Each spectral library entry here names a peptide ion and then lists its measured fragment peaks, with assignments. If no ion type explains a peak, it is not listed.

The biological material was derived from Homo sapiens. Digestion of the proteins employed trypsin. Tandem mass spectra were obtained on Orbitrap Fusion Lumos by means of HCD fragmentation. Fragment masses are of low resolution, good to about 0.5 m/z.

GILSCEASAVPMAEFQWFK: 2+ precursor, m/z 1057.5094
120.16 11 imm F
129.13 16 y1-H2O
143.12 12 a2
171.14 11 b2
284.18 21 b3
294.20 12 y2
480.29 11 y3
603.41 10 b6
674.40 11 b7
755.38 14 y5
884.55 13 y6
931.31 10 b10
1183.49 100 y9
1184.53 67 y9 M+1
1282.58 19 y10
1283.63 15 y10 M+1
1353.67 15 y11
Match probability: 99%